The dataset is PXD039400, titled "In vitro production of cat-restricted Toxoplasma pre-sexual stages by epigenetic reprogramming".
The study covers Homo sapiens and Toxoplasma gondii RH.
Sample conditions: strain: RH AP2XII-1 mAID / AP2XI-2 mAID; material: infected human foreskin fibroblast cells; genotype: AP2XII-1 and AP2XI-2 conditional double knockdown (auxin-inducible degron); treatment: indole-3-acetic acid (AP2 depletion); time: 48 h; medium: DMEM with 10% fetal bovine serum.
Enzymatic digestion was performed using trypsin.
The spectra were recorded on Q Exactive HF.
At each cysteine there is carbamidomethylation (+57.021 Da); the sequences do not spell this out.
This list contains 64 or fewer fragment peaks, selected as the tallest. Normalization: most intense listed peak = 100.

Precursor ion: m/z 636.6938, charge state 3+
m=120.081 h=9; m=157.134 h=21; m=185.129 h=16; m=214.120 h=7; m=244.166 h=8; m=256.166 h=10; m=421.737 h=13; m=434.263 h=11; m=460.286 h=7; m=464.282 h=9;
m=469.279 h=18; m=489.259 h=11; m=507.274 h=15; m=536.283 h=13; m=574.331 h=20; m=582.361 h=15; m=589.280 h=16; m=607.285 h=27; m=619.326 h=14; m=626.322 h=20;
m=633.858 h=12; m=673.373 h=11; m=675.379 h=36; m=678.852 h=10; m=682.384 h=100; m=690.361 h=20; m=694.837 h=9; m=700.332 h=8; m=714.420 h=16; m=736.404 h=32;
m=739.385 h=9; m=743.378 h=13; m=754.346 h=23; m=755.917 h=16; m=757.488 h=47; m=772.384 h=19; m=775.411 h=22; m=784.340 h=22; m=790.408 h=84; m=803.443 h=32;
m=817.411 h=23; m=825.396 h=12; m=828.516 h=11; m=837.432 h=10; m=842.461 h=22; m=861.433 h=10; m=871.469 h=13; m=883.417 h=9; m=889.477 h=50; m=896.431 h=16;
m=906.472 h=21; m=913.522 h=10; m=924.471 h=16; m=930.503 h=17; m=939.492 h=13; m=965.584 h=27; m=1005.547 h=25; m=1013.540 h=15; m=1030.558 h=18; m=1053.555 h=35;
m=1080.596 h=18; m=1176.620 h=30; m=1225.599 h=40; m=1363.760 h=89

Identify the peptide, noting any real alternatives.
ALAAAFPSVDHAPIITVSK, probability 99%

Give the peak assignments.
434.263 -> y(4); 757.488 -> y(7); 828.516 -> y(8); 965.584 -> y(9); 1080.596 -> y(10); 633.858 -> y(12)^2; 1363.760 -> y(13); 682.384 -> y(13)^2; 755.917 -> y(14)^2; 185.129 -> b(2); 256.166 -> b(3); 673.373 -> y(13)-18^2; 157.134 -> a(2); 214.120 -> int(AAA); 607.285 -> int(PSVDHA); 120.081 -> immonium F

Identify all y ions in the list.
y4, y7, y8, y9, y10, y12, y13 and y14.